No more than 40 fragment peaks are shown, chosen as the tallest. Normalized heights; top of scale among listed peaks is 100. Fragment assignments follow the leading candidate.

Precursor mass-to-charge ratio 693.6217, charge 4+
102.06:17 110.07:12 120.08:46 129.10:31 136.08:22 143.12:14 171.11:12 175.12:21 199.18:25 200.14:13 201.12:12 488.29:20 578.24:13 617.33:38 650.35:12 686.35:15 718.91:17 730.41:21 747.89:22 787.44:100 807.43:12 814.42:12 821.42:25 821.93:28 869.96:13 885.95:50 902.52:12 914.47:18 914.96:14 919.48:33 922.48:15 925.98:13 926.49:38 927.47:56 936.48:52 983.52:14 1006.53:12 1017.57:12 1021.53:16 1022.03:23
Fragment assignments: {"y7": 787.44, "b16-H2O++": 927.47, "b16++": 936.48, "b15++": 885.95, "imm F": 120.08, "y5": 617.33, "b18++ isotope": 1022.03, "imm Y": 136.08, "b13++": 747.89, "y1": 175.12, "y6": 730.41, "y4": 488.29, "imm E": 102.06, "b18++": 1021.53, "internal IG-CO": 143.12, "internal IG": 171.11, "b8": 902.52}
Proposed peptides: {"ALRDVLYADSRYAFETIGLEDVVR": "90%"}
PTMs: none
Matched intensity: 57%
Bond coverage: 9 of 23
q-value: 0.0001
Protein: Peptidase, M16 family, putative (DVU_2379, Q729H2)
Protein's organism: Nitratidesulfovibrio vulgaris
Neutral mass: 2770.458 Da
Order not shown by the fragments: A1-A8, D9-A13, F14-E15, D21-V23

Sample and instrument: The study covers Nitratidesulfovibrio vulgaris str. Hildenborough and Methanococcus maripaludis S2. Conditions of this sample: material: whole cells; medium: CCMA medium, anaerobic, 37 °C; time: stationary phase. Protease for the digest: trypsin. The measurements used Orbitrap Exploris 480 as the mass spectrometer and HCD for fragmentation.